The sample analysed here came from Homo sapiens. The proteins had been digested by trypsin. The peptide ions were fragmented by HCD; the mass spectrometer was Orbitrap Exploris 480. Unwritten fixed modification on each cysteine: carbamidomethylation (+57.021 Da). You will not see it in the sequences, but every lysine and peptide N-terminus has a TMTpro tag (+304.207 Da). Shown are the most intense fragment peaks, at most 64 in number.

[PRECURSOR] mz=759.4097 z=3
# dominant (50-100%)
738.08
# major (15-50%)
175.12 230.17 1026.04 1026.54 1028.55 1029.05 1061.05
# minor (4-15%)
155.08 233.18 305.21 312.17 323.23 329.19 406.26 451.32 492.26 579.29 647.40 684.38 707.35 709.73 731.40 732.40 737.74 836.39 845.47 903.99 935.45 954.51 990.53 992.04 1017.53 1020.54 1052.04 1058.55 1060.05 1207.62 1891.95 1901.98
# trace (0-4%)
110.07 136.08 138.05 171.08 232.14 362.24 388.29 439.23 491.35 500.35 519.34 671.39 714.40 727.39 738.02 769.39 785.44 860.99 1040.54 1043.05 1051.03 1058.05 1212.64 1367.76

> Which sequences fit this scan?
TLQM[Oxidation]DKVEQSYPGR (prob. 0.99)

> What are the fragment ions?
m/z 738.08: parent-CH4SO+++
m/z 175.12: y1+
m/z 329.19: y3+
m/z 305.21: tag ion
m/z 684.38: y9++
m/z 707.35: y6+
m/z 312.17: y3-NH3+
m/z 406.26: b1+
m/z 836.39: y7+
m/z 579.29: y5+
m/z 845.47: b5-CH4SO+
m/z 492.26: y4+
m/z 647.40: b3+
m/z 935.45: y8+
m/z 1367.76: y9+
m/z 519.34: b2+
m/z 785.44: b8++
m/z 136.08: imm Y
m/z 671.39: b6++
m/z 1043.05: b13-NH3++
m/z 232.14: y2+
m/z 491.35: a2+

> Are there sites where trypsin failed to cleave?
Missed sites: 1, after K6.

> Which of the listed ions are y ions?
y1, y2, y3, y4, y5, y6, y7, y8 and y9.